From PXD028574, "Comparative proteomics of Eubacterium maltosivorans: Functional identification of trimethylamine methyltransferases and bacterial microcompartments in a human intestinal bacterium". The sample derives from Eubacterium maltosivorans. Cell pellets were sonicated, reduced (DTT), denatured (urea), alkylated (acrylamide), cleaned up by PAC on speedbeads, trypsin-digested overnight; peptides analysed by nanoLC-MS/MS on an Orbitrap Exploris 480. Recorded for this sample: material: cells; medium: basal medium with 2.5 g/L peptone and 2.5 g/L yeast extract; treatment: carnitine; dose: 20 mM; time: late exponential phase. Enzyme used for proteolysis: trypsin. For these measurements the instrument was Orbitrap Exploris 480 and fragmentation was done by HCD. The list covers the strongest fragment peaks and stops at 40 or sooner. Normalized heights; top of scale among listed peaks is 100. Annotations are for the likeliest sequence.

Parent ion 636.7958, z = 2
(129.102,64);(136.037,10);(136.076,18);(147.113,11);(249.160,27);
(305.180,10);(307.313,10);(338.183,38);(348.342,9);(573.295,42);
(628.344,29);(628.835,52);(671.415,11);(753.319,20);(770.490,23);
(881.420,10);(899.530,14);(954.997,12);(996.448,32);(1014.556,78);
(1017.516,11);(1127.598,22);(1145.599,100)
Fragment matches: 338.183 y(2)+, 753.319 y(6)+, 881.420 y(7)+, 996.448 y(8)+, 249.160 a(2)+, 136.076 Imm-Y
Shortlist: {"YIDKNGEDYR": "90%"}
PTMs: none
Elemental formula: C55H81N15O20
Monoisotopic mass: 1271.5782 Da
Error: -0.9 ppm
Matched intensity: 22%
Cleavages seen: 4 of 9
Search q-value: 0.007
Source protein: Ferritin-like domain-containing protein (CPZ25_010205, A0A4P9C889)
Protein positions: 379-388
Taxon: Eubacterium maltosivorans
Neutral mass: 1271.577 Da